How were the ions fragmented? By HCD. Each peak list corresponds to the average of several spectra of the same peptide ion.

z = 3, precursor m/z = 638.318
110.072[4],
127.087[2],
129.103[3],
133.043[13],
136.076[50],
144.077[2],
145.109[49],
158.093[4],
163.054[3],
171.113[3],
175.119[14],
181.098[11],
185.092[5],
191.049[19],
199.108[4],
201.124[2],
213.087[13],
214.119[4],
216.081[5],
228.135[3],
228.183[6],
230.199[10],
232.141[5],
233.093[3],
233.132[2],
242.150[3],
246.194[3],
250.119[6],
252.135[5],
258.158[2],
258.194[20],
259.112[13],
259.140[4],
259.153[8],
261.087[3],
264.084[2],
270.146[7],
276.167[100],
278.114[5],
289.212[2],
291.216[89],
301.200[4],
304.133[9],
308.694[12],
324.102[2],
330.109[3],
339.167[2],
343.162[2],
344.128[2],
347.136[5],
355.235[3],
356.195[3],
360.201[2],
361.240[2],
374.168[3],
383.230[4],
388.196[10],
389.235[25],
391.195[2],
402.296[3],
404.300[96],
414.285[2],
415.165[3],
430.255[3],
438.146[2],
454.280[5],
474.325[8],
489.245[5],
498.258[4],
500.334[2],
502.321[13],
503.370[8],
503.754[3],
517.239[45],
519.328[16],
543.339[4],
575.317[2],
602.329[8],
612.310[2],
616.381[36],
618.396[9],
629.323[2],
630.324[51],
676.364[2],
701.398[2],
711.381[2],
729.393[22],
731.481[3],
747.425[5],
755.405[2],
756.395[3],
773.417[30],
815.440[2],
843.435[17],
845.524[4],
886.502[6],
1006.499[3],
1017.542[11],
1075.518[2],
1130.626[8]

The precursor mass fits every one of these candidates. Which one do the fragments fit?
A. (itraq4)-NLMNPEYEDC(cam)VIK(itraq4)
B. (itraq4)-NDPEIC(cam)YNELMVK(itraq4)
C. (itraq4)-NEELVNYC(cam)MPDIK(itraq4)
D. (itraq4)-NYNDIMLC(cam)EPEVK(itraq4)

The answer is C. How many b and y ions does each candidate match? 6 for A, 3 for B, 13 for C and 5 for D.

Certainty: 99%
Ions assigned:
133.043 → imm(C(cam))
136.076 → imm(Y)
145.109 → whole tag
185.092 → internal-PD-CO
213.087 → internal-PD
214.119 → internal-VN
250.119 → internal-NY-CO
259.153 → b1
278.114 → internal-NY
291.216 → y1
308.694 → y4++
324.102 → internal-YC(cam)
344.128 → internal-MPD
360.201 → a2
388.196 → b2
404.300 → y2
438.146 → internal-NYC(cam)
489.245 → a3
517.239 → b3
519.328 → y3
602.329 → a4
612.310 → b4-H2O
616.381 → y4
630.324 → b4
701.398 → a5
711.381 → b5-H2O
729.393 → b5
747.425 → y5
815.440 → a6
843.435 → b6
1006.499 → b7